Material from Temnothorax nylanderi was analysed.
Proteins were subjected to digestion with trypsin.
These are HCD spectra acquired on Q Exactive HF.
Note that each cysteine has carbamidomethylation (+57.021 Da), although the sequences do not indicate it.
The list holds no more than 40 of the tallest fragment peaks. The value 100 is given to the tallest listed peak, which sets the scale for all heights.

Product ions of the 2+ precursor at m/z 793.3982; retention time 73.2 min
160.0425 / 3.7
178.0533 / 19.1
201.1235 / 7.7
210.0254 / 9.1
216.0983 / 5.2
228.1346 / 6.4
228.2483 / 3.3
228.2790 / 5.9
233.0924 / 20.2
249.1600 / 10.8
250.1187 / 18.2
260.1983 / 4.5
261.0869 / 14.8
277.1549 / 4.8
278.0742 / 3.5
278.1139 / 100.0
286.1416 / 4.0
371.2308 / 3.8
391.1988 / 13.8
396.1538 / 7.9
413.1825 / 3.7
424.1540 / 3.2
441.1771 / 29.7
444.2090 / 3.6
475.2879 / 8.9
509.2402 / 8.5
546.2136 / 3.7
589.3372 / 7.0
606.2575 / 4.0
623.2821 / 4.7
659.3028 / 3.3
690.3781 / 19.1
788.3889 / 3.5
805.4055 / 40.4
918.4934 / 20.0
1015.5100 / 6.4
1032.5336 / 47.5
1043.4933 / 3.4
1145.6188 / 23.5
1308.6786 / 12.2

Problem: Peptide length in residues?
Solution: Its length is 13 residues.

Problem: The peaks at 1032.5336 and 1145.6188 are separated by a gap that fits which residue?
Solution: Delta = 113.0852; match: leucine or isoleucine (L/I) (residue mass 113.0841).

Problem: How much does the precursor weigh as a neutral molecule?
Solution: M = (m/z − 1.00728) × 2 = 1584.782 Da.

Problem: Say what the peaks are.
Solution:
216.0983 → internal TN
228.1346 → internal LN
249.1600 → internal YL-CO
250.1187 → a2
260.1983 → y2
261.0869 → b2-NH3
277.1549 → internal YL
278.1139 → b2
371.2308 → y3-NH3
391.1988 → internal NYL
413.1825 → a3
424.1540 → b3-NH3
441.1771 → b3
444.2090 → internal NIDT
475.2879 → y4
589.3372 → y5
690.3781 → y6
805.4055 → y7
918.4934 → y8
1015.5100 → y9-NH3
1032.5336 → y9
1145.6188 → y10
1308.6786 → y11

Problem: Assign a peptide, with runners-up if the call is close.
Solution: YNYLNIDTNSQIK, 99%

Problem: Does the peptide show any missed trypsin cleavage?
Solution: No site was missed.

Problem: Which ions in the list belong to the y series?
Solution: y2, y4, y5, y6, y7, y8, y9, y10 and y11.

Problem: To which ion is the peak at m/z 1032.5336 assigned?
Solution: m/z 1032.5336 is assigned as y9, that is, the last 9 residues (NIDTNSQIK), charge 1+.

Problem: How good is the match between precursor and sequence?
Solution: Error +2.2 ppm vs. calculated m/z 793.3965.